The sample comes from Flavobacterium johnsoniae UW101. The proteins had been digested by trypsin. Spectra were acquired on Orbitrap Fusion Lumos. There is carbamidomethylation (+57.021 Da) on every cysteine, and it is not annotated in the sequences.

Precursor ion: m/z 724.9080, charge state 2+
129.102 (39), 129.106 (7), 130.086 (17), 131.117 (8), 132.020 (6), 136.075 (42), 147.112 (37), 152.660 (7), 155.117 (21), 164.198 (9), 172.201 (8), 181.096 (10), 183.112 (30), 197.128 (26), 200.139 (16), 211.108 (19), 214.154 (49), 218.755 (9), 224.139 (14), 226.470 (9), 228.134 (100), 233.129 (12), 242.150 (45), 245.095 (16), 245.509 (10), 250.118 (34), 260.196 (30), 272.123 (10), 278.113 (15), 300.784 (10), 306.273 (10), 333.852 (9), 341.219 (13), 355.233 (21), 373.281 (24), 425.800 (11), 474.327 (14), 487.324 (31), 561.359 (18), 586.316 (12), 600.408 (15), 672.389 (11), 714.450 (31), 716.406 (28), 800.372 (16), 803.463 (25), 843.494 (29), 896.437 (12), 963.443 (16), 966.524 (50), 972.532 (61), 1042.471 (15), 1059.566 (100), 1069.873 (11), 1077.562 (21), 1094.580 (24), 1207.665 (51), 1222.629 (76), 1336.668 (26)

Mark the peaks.
147.112 → y(1)
260.196 → y(2)
373.281 → y(3)
474.327 → y(4)
561.359 → y(5)
803.463 → y(7)
966.524 → y(8)
1094.580 → y(9)
1207.665 → y(10)
242.150 → b(2)
355.233 → b(3)
129.102 → y(1)-H2O
130.086 → y(1)-NH3
672.389 → y(6)-NH3
1077.562 → y(9)-NH3
224.139 → b(2)-H2O
214.154 → a(2)
136.075 → Y immonium

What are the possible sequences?
  QLLQYNQSTLLK - near certain, 99%
Probable co-eluting peptide: INYSEENLNLIK, 2+, precursor 725.38. Ions: b(2) 228.134, y(4) 487.324, y(5) 600.408, y(6) 714.450, y(7) 843.494, b(8) 963.443, y(8) 972.532, y(9) 1059.566, y(10) 1222.629, y(11) 1336.668